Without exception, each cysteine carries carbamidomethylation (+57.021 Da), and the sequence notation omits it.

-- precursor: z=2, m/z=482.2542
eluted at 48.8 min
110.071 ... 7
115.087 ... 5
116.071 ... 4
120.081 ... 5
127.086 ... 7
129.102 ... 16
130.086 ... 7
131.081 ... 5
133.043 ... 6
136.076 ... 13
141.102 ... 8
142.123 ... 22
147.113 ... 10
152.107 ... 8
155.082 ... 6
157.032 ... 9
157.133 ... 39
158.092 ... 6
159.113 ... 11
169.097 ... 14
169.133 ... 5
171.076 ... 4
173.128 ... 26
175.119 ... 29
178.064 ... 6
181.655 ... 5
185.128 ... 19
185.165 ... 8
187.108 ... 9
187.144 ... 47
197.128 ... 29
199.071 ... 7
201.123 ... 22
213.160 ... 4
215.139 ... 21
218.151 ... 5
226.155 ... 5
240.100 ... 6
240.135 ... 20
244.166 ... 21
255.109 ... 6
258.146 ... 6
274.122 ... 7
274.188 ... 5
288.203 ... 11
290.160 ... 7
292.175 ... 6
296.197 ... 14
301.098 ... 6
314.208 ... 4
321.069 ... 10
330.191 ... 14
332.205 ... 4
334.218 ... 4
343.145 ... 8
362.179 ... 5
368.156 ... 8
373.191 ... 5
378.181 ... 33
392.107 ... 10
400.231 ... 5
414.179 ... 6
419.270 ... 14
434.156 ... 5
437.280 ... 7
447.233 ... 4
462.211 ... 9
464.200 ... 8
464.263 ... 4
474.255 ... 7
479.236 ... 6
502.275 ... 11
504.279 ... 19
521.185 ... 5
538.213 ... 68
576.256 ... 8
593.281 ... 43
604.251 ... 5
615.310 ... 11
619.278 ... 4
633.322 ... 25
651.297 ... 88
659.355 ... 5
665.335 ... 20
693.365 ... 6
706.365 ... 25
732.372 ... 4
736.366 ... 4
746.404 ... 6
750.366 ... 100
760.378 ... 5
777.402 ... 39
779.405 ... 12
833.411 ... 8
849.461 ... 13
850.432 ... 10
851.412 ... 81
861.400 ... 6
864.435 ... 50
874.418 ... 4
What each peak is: 175.119 = y1 +R, 479.236 = y3 +W(kyn)N, 593.281 = y4 +N, 706.365 = y5 +I, 777.402 = y6 +A, 864.435 = y7 +S, 187.108 = b2 +VS, 258.146 = b3 +A, 158.092 = y1-NH3, 462.211 = y3-NH3, 576.256 = y4-NH3, 760.378 = y6-NH3, 169.097 = b2-H2O, 240.135 = b3-H2O, 159.113 = a2
Putative peptide: VSAINW(kyn)NR - high
Error: +0.5 ppm | Protein match: Ribonucleoside-diphosphate reductase subunit beta nrdF2 (nrdF2, P9WH71)

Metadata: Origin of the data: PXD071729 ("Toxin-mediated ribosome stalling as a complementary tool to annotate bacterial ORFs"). This one is from Mycobacterium tuberculosis H37Rv. Protein cleavage by trypsin. What were the spectra measured on? Orbitrap Eclipse.